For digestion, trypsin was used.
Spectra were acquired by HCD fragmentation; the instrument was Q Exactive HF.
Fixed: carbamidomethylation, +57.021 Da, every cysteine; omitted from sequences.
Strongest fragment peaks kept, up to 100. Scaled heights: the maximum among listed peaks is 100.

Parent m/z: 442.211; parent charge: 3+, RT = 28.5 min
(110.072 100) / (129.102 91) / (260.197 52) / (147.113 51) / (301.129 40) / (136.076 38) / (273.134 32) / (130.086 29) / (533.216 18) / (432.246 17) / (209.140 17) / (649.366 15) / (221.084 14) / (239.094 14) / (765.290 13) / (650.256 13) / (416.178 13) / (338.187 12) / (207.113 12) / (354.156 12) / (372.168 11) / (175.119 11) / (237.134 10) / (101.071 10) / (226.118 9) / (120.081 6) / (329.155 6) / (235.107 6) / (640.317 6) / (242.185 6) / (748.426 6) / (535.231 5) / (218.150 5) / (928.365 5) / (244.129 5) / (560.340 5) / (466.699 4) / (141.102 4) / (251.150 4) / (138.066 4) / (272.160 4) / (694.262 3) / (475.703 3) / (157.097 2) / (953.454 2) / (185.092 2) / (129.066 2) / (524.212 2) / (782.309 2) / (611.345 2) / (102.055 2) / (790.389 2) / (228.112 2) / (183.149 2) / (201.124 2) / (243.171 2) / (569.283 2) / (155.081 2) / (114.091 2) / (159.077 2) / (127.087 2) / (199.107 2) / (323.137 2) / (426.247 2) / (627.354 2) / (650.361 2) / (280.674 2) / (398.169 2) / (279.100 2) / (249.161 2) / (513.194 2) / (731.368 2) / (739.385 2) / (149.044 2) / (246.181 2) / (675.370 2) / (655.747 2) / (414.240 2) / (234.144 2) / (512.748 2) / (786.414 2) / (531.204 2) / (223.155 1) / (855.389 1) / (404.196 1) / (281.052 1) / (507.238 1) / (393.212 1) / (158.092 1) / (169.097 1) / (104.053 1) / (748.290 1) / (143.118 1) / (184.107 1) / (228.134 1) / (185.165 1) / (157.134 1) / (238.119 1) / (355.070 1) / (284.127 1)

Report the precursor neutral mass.
First m/z − 1.00728, then × 3: 1323.611 Da.

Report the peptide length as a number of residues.
Its length is 11 residues.

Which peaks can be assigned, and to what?
110.072 imm. H | 129.102 y1-H2O | 260.197 y2 | 147.113 y1 | 301.129 b2 | 136.076 imm. Y | 273.134 a2 | 130.086 y1-NH3 | 533.216 b9++ | 432.246 y4 | 765.290 b6 | 650.256 b5 | 416.178 internal DDKG | 338.187 y6++ | 207.113 internal YA-CO | 354.156 b3-H2O | 372.168 b3 | 235.107 internal YA | 242.185 y2-H2O | 535.231 b4 | 244.129 internal DK | 560.340 y5 | 466.699 b8-H2O++ | 272.160 y5-NH3++ | 475.703 b8++ | 953.454 y8 | 524.212 b9-H2O++ | 790.389 y7 | 243.171 y2-NH3 | 280.674 y5++ | 398.169 internal YAY | 513.194 internal YAYD | 675.370 y6 | 414.240 y4-H2O | 512.748 y9++ | 507.238 a4

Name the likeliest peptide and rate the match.
HYAYDDKGDLK
Estimated probability: 99%
Other contenders: n/a

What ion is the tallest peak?
m/z 110.072, ion imm. H, the immonium ion of histidine.

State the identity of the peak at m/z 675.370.
For m/z 675.370, the assignment is y6: the last 6 residues (DKGDLK), charge 1+.

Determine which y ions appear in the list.
y1, y2, y4, y5, y6, y7, y8 and y9.